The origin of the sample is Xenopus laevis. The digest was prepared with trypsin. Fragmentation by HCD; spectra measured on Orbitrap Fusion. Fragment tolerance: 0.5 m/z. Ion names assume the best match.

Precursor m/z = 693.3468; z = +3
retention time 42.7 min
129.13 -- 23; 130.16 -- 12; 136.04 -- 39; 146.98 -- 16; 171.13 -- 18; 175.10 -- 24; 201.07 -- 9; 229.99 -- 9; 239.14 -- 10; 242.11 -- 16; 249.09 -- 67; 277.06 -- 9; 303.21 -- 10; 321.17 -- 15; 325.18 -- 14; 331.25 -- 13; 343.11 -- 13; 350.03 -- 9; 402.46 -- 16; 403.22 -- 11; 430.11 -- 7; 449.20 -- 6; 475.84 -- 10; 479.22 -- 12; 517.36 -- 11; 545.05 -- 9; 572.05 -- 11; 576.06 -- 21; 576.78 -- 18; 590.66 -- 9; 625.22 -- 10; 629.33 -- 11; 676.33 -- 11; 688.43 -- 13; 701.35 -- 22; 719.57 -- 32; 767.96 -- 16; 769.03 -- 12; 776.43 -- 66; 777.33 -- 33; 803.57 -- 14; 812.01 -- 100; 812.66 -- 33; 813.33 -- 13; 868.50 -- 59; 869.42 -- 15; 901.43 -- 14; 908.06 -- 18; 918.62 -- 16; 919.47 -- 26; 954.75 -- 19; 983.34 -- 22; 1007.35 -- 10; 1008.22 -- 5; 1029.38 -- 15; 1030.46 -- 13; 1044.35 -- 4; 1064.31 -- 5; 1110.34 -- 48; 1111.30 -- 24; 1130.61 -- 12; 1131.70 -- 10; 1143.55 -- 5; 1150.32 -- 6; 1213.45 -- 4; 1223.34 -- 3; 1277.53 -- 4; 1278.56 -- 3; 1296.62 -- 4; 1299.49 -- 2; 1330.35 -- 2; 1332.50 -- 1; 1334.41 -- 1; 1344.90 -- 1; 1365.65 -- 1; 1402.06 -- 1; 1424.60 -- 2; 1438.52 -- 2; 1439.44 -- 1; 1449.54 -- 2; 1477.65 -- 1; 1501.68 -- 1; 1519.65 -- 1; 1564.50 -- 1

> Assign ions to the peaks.
812.01  y15(2+)
776.43  y14(2+)
868.50  y16(2+)
136.04  imm Y
719.57  y13(2+)
175.10  y1
983.34  y19(2+)
954.75  y18(2+)
576.78  y10(2+)
171.13  b2
242.11  b3
321.17  b7(2+)
325.18  b4-H2O
331.25  y2
343.11  b4
676.33  y5-H2O
1143.55  b12

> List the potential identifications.
LGATLANGNDSEAAVEAYRR, probability 0.99

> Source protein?
Peroxisomal targeting signal 1 receptor (pex5.S, A0A1L8FDW4), residues 508 to 527.

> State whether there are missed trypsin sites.
The count is 1, after R19.

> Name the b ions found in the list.
b2, b3, b4, b7 and b12.

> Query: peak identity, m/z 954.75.
m/z 954.75 is due to y18(2+), that is, the last 18 residues (ATLANGNDSEAAVEAYRR), charge 2+.